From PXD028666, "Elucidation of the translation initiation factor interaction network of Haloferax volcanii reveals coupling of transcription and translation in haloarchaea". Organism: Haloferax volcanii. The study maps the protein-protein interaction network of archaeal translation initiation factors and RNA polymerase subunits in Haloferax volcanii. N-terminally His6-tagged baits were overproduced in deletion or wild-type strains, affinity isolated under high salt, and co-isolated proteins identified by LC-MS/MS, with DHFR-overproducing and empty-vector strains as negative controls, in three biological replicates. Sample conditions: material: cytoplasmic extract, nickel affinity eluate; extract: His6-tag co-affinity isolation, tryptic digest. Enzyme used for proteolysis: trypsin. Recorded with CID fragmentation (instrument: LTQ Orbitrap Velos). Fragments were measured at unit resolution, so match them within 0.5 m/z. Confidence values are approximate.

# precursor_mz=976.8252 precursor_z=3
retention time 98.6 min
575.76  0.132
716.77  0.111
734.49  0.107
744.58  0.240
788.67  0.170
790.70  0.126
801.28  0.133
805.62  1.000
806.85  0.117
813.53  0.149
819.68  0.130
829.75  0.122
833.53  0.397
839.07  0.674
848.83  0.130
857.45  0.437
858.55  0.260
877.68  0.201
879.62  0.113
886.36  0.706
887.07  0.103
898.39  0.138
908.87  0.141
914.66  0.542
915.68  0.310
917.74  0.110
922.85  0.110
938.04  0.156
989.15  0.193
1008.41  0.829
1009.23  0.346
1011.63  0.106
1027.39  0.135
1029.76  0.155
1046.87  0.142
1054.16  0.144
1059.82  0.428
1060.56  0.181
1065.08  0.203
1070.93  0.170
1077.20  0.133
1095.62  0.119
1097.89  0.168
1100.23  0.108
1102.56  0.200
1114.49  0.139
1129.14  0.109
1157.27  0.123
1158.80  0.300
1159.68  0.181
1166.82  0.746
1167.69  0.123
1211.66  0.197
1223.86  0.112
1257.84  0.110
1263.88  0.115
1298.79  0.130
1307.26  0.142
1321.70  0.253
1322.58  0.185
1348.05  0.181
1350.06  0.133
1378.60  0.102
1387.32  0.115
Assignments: 744.58 is y6; 857.45 is y7 +I; 914.66 is y8 +G; 1029.76 is y9 +D; 1158.80 is y10 +E; 1257.84 is y21++; 839.07 is y21+++; 1008.41 is b17++; 1157.27 is b20++ +GIQ; 1011.63 is y9-H2O; 886.36 is y15++ or b15++; 858.55 is y7 isotope; 915.68 is y8 isotope; 1159.68 is y10 isotope
Peptide call: AVEDERETIDTLLEREDGIQQAEIR (prob. 90%)
PTMs: none
Elemental formula: C121H202N36O48
Monoisotopic mass: 2927.4472 Da
Intensity explained: 35%
Bonds covered: 7 of 24
Neutral mass: 2927.454 Da
Order taken from the database: A1-D4, E5-R15, Q21-R25